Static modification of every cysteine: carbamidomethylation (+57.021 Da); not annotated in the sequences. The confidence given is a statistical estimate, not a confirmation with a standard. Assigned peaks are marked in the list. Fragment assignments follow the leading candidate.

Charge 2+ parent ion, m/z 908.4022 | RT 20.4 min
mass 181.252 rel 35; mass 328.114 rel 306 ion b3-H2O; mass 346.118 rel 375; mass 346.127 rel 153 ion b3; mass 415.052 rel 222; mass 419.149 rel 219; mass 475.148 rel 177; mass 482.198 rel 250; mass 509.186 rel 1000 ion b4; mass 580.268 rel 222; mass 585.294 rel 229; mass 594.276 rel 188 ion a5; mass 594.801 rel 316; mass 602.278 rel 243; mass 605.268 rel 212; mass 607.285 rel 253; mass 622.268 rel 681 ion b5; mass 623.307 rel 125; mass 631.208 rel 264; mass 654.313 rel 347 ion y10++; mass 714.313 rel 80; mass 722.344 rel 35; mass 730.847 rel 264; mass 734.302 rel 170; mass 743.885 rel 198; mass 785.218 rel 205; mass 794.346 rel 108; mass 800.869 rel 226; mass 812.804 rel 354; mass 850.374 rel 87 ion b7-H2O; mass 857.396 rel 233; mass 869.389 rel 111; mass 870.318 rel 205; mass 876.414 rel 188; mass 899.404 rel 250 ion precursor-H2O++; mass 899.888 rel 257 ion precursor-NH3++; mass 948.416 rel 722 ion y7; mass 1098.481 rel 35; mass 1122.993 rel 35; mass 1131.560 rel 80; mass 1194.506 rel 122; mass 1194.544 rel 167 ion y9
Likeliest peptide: DTEYIVM[Oxidation]PFNNDWR (0.90)
Mods: oxidation on M7; Elemental formula: C81H114N20O26S; Precursor error: -1.9 ppm; Share of listed intensity explained: 42%; Source protein: Uncharacterized protein YHR202W (YHR202W, P38887); Protein's organism: Saccharomyces cerevisiae; Order taken from the database: D1-E3, V6-M7, P8-R14

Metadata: The biological source of the sample is Saccharomyces cerevisiae. Sample details: strain: BY4741; material: isolated vacuoles; genotype: wild type; time: stationary phase. Protease for the digest: trypsin.